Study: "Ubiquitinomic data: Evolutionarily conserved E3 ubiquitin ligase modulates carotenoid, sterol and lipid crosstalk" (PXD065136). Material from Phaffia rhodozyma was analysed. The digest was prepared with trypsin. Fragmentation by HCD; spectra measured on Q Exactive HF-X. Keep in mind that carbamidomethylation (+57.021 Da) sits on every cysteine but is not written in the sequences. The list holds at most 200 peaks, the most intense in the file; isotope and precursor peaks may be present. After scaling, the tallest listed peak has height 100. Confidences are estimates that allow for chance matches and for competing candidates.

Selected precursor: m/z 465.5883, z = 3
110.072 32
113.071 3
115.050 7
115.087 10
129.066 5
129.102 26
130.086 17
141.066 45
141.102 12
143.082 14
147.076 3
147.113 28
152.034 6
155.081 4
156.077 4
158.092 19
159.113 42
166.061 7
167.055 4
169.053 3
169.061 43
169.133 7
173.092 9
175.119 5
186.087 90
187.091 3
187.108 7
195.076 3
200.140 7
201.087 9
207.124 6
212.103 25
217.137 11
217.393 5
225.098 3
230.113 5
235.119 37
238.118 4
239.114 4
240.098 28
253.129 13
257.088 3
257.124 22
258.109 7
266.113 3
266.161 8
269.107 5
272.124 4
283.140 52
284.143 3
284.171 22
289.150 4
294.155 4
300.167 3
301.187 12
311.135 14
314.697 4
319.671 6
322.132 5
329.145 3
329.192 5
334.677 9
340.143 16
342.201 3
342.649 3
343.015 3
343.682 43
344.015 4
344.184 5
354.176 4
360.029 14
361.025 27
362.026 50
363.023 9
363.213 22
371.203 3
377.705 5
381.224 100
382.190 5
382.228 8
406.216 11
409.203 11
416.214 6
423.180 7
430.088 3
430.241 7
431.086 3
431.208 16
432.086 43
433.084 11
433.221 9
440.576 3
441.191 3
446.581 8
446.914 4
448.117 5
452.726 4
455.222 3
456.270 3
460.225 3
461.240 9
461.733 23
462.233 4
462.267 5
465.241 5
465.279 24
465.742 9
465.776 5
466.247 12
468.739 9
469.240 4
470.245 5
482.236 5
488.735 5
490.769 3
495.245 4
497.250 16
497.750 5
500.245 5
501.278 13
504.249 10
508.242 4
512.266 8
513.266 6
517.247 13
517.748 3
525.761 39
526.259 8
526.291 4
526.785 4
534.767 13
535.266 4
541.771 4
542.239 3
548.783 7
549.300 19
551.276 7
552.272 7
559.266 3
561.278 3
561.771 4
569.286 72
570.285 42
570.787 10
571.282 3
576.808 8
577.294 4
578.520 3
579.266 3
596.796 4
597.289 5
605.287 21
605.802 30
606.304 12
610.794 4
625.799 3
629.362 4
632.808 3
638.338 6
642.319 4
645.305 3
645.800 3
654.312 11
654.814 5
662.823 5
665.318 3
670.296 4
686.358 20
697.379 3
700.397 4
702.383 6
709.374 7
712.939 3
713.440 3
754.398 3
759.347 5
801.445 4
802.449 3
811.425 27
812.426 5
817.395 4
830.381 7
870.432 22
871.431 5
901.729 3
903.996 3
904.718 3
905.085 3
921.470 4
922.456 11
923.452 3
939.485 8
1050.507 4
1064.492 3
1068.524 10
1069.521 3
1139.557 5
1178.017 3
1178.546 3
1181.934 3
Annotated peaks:
y1 +R: 175.119
y3 +PG: 329.192
y4 +T: 430.241
y5 +A: 501.278
y6 +H: 638.338
y6²⁺: 319.671
y7 +A: 709.374
y10²⁺ +TAV: 490.769
y12²⁺ +TA: 576.808
y1-NH3: 158.092
imm(H): 110.072
Matches:
1. K[GG]TATAVAHATPGR (prob. 90%)
Mods: a diglycine remnant of ubiquitin on K1
Calculated mass: 1393.7426 Da
Precursor error: +0.3 ppm
Intensity explained: 5%
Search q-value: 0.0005
Protein: 40s ribosomal protein s16 (A0A0F7SWQ1)
Location: 12-24
Protein's organism: Phaffia rhodozyma